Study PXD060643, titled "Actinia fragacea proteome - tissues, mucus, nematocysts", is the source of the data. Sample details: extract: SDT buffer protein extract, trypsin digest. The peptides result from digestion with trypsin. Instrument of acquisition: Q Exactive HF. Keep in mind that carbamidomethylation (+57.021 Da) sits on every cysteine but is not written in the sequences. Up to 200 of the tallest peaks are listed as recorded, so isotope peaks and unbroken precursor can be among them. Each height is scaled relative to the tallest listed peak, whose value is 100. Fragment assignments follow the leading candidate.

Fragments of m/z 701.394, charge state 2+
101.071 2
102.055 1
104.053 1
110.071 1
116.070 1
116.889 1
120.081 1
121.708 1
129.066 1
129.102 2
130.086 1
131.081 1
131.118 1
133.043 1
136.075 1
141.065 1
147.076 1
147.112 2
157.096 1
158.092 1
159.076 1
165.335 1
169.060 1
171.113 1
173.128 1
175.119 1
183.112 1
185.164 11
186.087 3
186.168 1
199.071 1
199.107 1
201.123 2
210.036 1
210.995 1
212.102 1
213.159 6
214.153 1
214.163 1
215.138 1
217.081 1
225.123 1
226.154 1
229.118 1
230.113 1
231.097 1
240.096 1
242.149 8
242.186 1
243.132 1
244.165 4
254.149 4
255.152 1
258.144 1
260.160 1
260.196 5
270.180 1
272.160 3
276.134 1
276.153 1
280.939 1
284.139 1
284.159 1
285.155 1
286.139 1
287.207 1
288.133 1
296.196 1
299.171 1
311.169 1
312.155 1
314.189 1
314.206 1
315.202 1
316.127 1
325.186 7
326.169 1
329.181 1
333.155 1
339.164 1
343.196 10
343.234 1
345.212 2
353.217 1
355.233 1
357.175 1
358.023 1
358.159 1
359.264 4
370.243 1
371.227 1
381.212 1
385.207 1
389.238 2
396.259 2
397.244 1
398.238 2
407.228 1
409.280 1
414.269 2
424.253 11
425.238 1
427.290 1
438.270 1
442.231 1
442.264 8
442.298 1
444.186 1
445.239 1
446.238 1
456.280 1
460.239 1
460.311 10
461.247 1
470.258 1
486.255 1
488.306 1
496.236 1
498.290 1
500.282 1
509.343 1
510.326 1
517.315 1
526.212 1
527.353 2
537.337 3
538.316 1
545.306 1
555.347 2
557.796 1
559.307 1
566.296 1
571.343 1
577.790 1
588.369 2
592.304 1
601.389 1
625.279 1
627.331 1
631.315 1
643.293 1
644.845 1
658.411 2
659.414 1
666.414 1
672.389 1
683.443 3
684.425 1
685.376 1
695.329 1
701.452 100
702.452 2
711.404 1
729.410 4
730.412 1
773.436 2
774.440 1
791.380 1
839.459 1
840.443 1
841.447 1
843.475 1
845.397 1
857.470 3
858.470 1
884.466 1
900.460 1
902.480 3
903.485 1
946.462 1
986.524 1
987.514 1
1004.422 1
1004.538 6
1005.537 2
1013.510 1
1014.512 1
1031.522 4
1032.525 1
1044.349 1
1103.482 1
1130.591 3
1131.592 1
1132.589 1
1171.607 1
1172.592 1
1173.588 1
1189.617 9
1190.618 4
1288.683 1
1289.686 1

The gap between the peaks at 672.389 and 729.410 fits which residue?
Taking the difference yields 57.021, in agreement with glycine (G), residue mass 57.021.

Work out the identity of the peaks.
ion	m/z
imm Q	101.071
imm F	120.081
y1-H2O	129.102
y1-NH3	130.086
y1	147.112
a2	185.164
a2 M+1	186.168
b2	213.159
b2 M+1	214.163
y2-H2O	226.154
a3	242.186
y2	244.165
b3	270.180
internal VGQ	285.155
internal QGL	299.171
internal GQF	333.155
y3	345.212
a4	370.243
b4-NH3	381.212
internal GLVD	385.207
b4	398.238
y4-H2O	442.231
internal FQGL	446.238
y4	460.239
y4 M+1	461.247
a5	517.315
b5	545.306
y10-H2O(2+)	557.796
y5	559.307
y12(2+)	644.845
y6	672.389
y7-H2O	711.404
y7	729.410
y7 M+1	730.412
y8-H2O	839.459
y8-NH3	840.443
y8-NH3 M+1	841.447
b8	843.475
y8	857.470
y8 M+1	858.470
y9-H2O	986.524
y9-NH3	987.514
y9	1004.538
y9 M+1	1005.537
y11-H2O	1171.607
y11-NH3	1172.592
y11-NH3 M+1	1173.588
y11	1189.617
y11 M+1	1190.618
y12	1288.683
y12 M+1	1289.686

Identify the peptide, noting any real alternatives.
- IVGQFQGLVDTPK: 0.99

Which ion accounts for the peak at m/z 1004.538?
The m/z 1004.538 peak is y9, meaning the last 9 residues (FQGLVDTPK), charge 1+.